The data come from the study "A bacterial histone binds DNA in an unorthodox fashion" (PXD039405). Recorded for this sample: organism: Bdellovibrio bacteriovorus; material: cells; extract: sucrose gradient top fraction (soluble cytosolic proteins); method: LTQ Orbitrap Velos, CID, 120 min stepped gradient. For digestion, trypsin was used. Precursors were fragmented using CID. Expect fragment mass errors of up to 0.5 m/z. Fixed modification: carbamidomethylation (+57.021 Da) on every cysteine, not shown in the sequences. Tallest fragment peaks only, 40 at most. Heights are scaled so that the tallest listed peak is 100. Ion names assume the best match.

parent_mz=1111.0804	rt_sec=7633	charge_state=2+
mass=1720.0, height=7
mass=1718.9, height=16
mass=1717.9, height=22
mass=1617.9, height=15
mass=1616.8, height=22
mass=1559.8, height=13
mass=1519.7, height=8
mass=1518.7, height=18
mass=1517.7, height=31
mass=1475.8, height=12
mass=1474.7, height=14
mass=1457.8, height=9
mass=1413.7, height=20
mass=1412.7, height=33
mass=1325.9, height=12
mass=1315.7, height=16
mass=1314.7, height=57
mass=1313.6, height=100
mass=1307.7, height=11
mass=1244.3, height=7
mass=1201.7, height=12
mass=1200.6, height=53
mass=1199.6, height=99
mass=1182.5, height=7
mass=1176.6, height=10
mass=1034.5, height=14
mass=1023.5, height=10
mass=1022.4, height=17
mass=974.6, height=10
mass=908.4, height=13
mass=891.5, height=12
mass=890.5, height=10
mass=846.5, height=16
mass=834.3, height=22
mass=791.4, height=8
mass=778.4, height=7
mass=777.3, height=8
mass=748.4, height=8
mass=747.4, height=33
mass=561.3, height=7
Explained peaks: 561.3 y6 | 747.4 y7 +W | 846.5 y8 +V | 974.6 y9 +Q | 1199.6 y11 +PQ | 1313.6 y12 +N | 1412.7 y13 +V | 1559.8 y14 +F | 1616.8 y15 +G | 1717.9 y16 +T | 908.4 b9 | 1022.4 b10 +N | 1474.7 b14 | 1182.5 y11-17 | 791.4 b8-18 | 890.5 b9-18 | 1457.8 b14-17 | 748.4 y7+i | 1023.5 b10+i | 1200.6 y11+i | 1314.7 y12+i | 1413.7 y13+i | 1475.8 b14+i | 1617.9 y15+i | 1718.9 y16+i
Sequence: FGLSVTGFVNPQQVWTNAGAK, 99%
Chemical formula: C102H153N27O29
Calculated mass: 2220.1328 Da
Error: +6.1 ppm
Share of listed intensity explained: 76%
Backbone bonds with an ion: 10 of 20
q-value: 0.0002
Taxon: Bdellovibrio bacteriovorus
Residues the ladder does not order: F1-V5, P11-Q12, T16-K21